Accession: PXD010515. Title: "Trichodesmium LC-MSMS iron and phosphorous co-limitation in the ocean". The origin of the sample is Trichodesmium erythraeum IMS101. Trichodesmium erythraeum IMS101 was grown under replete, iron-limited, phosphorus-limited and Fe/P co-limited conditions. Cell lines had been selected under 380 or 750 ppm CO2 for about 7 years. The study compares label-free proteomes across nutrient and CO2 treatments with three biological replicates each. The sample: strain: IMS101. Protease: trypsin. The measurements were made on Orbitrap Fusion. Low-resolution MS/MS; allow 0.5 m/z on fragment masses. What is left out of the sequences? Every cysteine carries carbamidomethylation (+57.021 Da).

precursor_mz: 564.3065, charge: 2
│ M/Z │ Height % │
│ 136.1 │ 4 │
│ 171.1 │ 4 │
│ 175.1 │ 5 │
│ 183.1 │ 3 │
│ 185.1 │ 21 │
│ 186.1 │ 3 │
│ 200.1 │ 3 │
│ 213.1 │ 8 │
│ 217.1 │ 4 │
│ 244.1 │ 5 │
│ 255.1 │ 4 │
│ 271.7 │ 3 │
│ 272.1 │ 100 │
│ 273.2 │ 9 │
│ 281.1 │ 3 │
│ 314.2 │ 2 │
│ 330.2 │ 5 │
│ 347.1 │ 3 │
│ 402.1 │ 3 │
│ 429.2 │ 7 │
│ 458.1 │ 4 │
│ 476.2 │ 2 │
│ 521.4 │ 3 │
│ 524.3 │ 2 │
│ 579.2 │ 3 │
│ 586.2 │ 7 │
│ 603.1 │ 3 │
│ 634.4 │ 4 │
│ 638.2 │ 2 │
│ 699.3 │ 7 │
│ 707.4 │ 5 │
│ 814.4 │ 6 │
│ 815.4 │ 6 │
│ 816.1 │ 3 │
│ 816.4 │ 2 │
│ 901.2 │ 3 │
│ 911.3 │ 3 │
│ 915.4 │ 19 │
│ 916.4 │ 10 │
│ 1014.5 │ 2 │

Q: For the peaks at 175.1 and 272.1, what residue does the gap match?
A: A residue mass of 97.1, that of proline (P), matches the observed gap of 97.0.

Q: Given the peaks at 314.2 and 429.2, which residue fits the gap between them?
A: The gap comes to 115.0. The residue that fits is aspartate (D), residue mass 115.0.

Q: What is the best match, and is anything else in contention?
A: LVTDIQADPR [99%]

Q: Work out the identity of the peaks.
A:
y1: 175.1
a2: 185.1
b2: 213.1
y2-NH3: 255.1
y2: 272.1
b3: 314.2
b4: 429.2
y4: 458.1
b5-H2O: 524.3
y5: 586.2
y6: 699.3
y7: 814.4
y8: 915.4
y8 isotope: 916.4
y9: 1014.5

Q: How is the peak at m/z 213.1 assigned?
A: m/z 213.1: b2, the first 2 residues (LV), charge 1+.

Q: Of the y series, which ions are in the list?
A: y1, y2, y4, y5, y6, y7, y8 and y9.

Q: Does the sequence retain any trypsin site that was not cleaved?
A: None were missed.